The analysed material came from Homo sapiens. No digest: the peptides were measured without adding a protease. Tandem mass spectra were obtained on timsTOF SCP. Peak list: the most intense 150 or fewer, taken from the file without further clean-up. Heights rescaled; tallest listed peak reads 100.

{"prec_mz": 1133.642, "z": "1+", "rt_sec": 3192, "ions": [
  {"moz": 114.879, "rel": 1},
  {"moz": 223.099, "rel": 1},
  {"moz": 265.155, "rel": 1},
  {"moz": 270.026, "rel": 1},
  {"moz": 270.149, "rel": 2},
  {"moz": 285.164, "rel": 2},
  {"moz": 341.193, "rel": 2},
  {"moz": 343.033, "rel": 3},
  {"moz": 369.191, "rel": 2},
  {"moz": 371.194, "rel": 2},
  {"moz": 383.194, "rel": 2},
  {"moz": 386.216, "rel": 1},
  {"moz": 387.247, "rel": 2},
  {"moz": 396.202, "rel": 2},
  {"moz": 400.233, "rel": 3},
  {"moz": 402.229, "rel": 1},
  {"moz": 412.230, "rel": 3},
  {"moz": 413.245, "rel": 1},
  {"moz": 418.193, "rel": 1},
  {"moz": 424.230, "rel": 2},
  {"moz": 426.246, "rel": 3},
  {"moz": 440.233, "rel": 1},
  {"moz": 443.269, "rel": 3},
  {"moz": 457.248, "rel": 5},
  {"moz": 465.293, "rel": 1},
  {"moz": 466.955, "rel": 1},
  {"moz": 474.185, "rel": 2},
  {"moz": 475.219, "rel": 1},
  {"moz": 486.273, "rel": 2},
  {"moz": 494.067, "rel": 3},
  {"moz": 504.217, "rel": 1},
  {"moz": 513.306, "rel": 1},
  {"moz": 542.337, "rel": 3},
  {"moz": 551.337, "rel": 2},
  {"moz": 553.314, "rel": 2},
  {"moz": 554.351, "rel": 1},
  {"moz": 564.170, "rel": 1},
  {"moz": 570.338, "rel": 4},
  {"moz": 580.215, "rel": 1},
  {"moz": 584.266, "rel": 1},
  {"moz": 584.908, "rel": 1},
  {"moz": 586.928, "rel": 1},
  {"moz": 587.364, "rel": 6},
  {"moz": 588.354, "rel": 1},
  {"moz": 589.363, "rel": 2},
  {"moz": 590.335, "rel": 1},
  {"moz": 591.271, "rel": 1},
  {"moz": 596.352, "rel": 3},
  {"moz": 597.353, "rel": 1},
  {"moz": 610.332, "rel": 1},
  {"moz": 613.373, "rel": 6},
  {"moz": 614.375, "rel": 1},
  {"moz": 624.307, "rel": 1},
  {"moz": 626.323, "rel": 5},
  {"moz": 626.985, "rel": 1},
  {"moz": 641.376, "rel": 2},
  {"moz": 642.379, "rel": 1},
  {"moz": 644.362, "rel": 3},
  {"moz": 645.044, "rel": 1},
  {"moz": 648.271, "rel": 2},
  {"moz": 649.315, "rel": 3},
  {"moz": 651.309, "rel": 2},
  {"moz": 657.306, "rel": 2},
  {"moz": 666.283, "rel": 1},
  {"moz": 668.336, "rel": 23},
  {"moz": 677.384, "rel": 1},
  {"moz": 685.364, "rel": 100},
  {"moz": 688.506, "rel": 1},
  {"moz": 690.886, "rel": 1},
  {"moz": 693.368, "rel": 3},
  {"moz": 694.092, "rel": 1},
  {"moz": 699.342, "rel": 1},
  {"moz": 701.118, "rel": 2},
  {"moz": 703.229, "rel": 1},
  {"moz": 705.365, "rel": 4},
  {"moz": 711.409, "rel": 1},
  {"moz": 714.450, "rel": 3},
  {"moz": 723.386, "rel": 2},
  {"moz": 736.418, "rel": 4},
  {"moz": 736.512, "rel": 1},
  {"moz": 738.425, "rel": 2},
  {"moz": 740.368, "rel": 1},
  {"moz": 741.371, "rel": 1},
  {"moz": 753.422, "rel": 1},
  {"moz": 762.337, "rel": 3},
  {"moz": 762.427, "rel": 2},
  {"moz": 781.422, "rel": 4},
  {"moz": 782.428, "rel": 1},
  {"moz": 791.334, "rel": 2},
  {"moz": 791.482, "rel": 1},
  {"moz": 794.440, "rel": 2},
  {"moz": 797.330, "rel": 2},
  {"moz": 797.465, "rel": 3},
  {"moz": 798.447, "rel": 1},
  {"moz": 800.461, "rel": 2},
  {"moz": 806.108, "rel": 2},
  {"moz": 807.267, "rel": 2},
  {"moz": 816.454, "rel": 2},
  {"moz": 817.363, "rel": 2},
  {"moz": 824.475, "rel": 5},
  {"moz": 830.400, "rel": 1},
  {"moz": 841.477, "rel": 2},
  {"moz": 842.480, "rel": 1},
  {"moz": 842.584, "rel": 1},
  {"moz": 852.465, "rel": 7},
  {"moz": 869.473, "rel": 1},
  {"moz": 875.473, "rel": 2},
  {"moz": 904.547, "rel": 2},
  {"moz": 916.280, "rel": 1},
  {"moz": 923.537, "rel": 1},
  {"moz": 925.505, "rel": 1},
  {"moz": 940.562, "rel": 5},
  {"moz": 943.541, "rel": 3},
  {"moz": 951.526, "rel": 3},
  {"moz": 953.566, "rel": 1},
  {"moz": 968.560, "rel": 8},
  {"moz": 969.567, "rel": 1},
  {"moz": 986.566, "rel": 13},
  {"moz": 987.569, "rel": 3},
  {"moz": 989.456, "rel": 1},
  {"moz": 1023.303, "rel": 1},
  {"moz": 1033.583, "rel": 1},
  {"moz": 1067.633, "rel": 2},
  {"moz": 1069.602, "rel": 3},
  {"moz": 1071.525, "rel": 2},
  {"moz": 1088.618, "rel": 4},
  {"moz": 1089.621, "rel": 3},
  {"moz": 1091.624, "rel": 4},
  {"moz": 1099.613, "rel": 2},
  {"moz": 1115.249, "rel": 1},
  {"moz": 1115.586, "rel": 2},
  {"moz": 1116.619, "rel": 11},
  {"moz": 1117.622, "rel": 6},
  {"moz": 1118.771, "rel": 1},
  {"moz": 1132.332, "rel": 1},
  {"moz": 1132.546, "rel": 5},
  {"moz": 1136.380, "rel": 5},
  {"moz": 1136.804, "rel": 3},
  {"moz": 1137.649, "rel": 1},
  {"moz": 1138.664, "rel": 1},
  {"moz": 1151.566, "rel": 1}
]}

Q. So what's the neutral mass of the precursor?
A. 1132.635 Da, which is the difference m/z − 1.00728 multiplied by 1.

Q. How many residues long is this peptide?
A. The peptide has 10 residues.

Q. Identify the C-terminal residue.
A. Residue: phenylalanine (F).

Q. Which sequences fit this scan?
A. RQTALDIAVF
Probability: 0.99
Could also be: none found

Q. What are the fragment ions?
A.
265.155,y2
285.164,b2
386.216,b3
413.245,ALDI internal
457.248,b4
542.337,a5
553.314,b5-NH3
570.338,b5
668.336,b6-NH3
677.384,y6
685.364,b6
781.422,b7-NH3
782.428,b7-NH3 iso1
798.447,b7
852.465,b8-NH3
869.473,b8
940.562,a9
951.526,b9-NH3
968.560,b9
969.567,b9 iso1
1116.619,precursor-NH3
1117.622,precursor-NH3 iso1

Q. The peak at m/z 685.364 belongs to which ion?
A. The signal at m/z 685.364 is annotated b6: the first 6 residues (RQTALD), charge 1+.

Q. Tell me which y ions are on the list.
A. y2 and y6.